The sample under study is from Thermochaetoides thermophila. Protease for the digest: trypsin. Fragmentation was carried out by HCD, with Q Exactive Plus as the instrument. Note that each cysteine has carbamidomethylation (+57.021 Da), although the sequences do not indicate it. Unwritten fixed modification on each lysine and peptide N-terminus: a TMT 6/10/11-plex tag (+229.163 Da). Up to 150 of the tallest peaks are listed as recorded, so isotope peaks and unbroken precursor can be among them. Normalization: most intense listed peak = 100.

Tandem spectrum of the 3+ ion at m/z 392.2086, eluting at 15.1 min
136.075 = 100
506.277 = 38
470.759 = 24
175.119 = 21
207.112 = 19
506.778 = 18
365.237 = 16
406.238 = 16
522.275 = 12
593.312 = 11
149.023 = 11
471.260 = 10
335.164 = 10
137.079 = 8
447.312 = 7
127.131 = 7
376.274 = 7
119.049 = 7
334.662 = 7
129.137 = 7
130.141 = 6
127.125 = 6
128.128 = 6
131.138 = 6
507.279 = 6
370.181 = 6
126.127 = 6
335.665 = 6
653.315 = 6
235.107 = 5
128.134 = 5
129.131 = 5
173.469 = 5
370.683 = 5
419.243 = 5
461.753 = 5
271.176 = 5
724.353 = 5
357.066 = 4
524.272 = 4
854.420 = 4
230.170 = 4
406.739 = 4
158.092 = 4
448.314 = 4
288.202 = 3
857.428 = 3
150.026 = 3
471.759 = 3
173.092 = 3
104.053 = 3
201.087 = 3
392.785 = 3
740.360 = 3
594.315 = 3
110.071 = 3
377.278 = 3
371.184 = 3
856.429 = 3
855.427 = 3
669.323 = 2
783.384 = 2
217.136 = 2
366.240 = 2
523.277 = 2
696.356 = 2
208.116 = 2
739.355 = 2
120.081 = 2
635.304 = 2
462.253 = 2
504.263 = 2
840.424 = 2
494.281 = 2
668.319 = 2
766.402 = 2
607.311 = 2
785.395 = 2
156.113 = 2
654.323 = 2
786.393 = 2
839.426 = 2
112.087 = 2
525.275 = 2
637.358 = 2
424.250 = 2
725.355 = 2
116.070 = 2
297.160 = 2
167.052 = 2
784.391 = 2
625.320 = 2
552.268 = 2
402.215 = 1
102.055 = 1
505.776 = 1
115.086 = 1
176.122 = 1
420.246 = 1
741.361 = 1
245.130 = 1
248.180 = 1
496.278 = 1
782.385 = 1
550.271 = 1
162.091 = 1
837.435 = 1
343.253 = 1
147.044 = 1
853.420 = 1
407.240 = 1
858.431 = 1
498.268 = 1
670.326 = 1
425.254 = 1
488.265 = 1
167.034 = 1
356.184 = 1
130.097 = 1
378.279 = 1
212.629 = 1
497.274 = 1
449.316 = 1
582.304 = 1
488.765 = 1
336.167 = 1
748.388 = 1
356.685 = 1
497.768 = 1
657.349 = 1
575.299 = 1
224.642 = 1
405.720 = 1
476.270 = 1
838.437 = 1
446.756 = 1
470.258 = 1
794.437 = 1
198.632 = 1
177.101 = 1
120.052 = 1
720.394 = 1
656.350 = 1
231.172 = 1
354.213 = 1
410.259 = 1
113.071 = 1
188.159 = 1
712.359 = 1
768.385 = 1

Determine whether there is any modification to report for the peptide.
Nope.

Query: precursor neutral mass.
1173.604 Da = 3 × (m/z − 1.00728).

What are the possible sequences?
YAEYMLR, probability 0.95

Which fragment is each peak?
136.075 Y immonium; 175.119 y1; 365.237 a1; 593.312 b3; 137.079 Y immonium isotope; 127.131 reporter ion; 129.137 reporter ion; 130.141 reporter ion; 127.125 reporter ion; 128.128 reporter ion; 131.138 reporter ion; 126.127 reporter ion; 128.134 reporter ion; 129.131 reporter ion; 419.243 y3; 271.176 y2-NH3; 230.170 cleaved tag; 158.092 y1-NH3; 288.202 y2; 104.053 M immonium; 594.315 b3 isotope; 366.240 a1 isotope; 112.087 R-NH3 immonium; 402.215 y3-NH3; 102.055 E immonium; 176.122 y1 isotope; 420.246 y3 isotope; 782.385 y6; 582.304 y4; 575.299 b3-H2O; 231.172 cleaved tag isotope

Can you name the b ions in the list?
b3.

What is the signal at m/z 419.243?
That peak, m/z 419.243, is y3: the last 3 residues (MLR), charge 1+.

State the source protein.
Glyceraldehyde-3-phosphate dehydrogenase (CTHT_0004880, G0RXZ8, Chaetomium thermophilum), residues 41 to 47.